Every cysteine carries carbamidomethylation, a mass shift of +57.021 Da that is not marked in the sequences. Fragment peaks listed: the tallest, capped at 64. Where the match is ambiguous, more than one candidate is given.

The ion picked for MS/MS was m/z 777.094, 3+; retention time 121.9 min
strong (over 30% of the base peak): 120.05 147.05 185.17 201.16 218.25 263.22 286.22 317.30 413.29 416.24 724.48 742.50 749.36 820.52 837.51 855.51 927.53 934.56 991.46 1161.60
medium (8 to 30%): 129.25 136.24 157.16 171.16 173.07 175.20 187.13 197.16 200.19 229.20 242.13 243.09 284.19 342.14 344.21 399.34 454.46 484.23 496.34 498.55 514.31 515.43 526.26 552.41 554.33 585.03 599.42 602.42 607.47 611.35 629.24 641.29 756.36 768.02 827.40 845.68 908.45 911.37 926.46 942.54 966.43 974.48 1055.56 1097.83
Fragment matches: y1 (147.05); y2 (218.25); y3 (317.30); y4 (416.24); y6 (602.42); y7 (749.36); y8 (820.52); y9 (934.56); y10 (991.46); y12 (1161.60); y19++ (966.43); b2 (185.17); b3 (286.22); b4 (399.34); b5 (514.31); b6 (629.24); b7 (742.50); b8 (855.51); b9 (926.46); b10 (1055.56); b11++ (585.03); y10-NH3 (974.48); b6-H2O (611.35); b7-H2O (724.48); b8-H2O (837.51); a2 (157.16); y2-H2O or b4++ (200.19); b5-H2O or y10++ (496.34)
Potential peptides:
1) LATLDDLLAEIGLGNAM(ox)SVVVAK - 99%
Modifications: oxidation on M17
Chemical formula: C102H177N25O34S
Bonds covered: 19 of 22
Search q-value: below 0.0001
Measured neutral mass: 2328.260 Da
Order taken from the database: L1-A2, G12-L13, S18-V19

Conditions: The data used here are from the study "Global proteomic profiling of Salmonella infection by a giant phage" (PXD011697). The sample: organism: Salmonella enterica serovar Typhimurium; material: cells; medium: M9CA medium with glucose. Enzyme: trypsin. The experiment used Orbitrap Fusion Lumos as its mass spectrometer. Fragment tolerance: 0.5 m/z.